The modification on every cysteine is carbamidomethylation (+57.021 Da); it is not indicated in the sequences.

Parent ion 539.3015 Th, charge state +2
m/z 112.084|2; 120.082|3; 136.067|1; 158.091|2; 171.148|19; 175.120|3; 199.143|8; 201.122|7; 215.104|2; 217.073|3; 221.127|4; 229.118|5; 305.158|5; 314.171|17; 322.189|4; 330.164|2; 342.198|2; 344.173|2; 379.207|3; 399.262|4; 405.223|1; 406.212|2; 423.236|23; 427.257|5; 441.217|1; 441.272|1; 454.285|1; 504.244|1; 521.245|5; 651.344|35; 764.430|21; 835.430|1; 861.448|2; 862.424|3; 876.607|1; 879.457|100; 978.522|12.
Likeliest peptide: VVDIIDTFR
Confidence: 99%
PTMs: none; Molecular formula: C49H80N12O15; Error: +1.7 ppm; Bond coverage: 7 of 8; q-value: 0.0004; Precursor neutral mass: 1076.588 Da
Peaks accounted for: 120.082 imm(F), 158.091 y1-NH3, 171.148 a2, 175.120 y1, 199.143 b2, 201.122 internal DI-CO, 215.104 internal VD, 229.118 internal DI, 305.158 y2-NH3, 314.171 b3, 322.189 y2, 330.164 internal IDT, 399.262 a4, 405.223 y3-H2O, 406.212 y3-NH3, 423.236 y3, 427.257 b4, 441.272 internal VDII, 521.245 y4-NH3, 651.344 y5, 764.430 y6, 861.448 y7-H2O, 862.424 y7-NH3, 879.457 y7, 978.522 y8

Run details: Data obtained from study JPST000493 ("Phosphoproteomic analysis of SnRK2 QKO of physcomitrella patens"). Recorded for this sample: organism: Physcomitrella patens. Digestion: trypsin. Acquisition instrument: TripleTOF 5600.